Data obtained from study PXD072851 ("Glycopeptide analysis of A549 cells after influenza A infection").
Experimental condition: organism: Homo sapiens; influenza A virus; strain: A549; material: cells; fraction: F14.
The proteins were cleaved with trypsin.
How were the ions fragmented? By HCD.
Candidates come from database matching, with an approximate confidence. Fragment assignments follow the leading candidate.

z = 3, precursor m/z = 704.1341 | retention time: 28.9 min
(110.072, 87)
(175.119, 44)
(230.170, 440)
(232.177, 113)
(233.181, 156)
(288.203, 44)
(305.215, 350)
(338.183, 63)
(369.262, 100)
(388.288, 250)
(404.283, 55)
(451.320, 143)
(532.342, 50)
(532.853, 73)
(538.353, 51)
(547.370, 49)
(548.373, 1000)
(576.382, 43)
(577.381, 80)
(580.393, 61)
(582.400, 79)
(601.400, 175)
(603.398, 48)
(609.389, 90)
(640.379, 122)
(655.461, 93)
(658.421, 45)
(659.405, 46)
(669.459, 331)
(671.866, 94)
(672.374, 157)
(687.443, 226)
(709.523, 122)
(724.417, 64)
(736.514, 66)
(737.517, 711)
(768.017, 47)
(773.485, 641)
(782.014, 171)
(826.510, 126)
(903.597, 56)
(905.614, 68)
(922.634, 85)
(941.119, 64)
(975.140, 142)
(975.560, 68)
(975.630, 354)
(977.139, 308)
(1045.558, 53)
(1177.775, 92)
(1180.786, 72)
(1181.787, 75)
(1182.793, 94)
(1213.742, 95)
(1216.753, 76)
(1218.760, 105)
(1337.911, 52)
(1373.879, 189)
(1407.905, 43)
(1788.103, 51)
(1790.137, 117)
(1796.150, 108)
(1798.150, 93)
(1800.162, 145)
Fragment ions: 451.320 is y1 +K[TMTpro], 548.373 is y2 +P, 773.485 is y4 +PQ, 603.398 is y5++ +K[TMTpro], 1373.879 is y7 +PA, 687.443 is y7++, 737.517 is b1 +[TMTpro]-K[TMTpro], 369.262 is b1++, 905.614 is b3 +PA, 1337.911 is b4 +K[TMTpro], 669.459 is b4++, 782.014 is b6++ +PQ, 658.421 is y3-H2O, 659.405 is y3-NH3, 709.523 is a1, 601.400 is int. PAK[TMTpro], 826.510 is int. PAK[TMTpro]PQ, 305.215 is tag ion
Ranked matches:
1. [TMTpro]-K[TMTpro]PAK[TMTpro]PQPK[TMTpro], probability 0.99
Formula: C73[13C]28H172N16[15N]8O22
Monoisotopic mass: 2109.3780 Da
Share of listed intensity explained: 49%
Bond coverage: 5 of 7
Neutral mass: 2109.380 Da